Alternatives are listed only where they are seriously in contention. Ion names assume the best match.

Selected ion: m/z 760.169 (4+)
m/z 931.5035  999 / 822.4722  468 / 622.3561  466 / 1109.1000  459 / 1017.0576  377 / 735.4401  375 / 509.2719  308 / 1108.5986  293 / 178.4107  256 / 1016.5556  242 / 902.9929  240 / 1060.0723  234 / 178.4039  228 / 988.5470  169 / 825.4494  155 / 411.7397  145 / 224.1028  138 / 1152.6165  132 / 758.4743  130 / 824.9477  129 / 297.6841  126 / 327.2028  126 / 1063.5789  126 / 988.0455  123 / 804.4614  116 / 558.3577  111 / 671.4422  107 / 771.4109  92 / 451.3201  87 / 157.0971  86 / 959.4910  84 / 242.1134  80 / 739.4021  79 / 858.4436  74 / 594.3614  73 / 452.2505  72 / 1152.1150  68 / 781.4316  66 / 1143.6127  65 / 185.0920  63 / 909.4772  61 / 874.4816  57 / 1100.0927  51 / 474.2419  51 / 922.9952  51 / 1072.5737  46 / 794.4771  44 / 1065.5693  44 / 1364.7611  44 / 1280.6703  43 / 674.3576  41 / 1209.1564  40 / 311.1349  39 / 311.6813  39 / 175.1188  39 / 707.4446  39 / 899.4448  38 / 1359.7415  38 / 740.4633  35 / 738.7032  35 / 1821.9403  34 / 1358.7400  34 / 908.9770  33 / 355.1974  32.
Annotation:
175.1188  y1
474.2419  y5
674.3576  y7
771.4109  y8
858.4436  y9
959.4910  y10
1072.5737  y11
1143.6127  y12
1280.6703  y13
781.4316  y15(2+)
824.9477  y16(2+)
874.4816  y17(2+)
902.9929  y18(2+)
931.5035  y19(2+)
988.0455  y20(2+)
1016.5556  y21(2+)
1060.0723  y22(2+)
1108.5986  y23(2+)
739.4021  y23(3+)
1152.1150  y24(2+)
452.2505  b1
509.2719  b2
622.3561  b3
735.4401  b4
822.4722  b5
1063.5789  b8
922.9952  y19-17(2+)
1100.0927  y23-17(2+)
558.3577  b3-64
671.4422  b4-64
758.4743  b5-64
804.4614  b5-18
988.5470  b7-18
594.3614  a3
707.4446  a4
794.4771  a5
157.0971  int. GV
185.0920  int. SP
224.1028  int. PSG-18
242.1134  int. PSG
327.2028  int. IGGV
355.1974  int. PSGI
825.4494  y16(2+) isotope
1017.0576  y21(2+) isotope
1109.1000  y23(2+) isotope
1152.6165  y24(2+) isotope
Proposed sequence: [+304.2071]-M[+15.9949]GLLSPSGIGGVSPR[+28.0313]HALTSPSLGGQGR (85%)
Monoisotopic mass: 3036.6463 Da | Explained intensity: 85% | Bond coverage: 22 of 27 | Organism: Homo sapiens | Order not shown by the fragments: P14-R15, S22-L23, G24-G27

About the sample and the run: Biological source: Homo sapiens. The peptides result from digestion with trypsin. Precursors were fragmented using HCD; instrument: Orbitrap Fusion Lumos.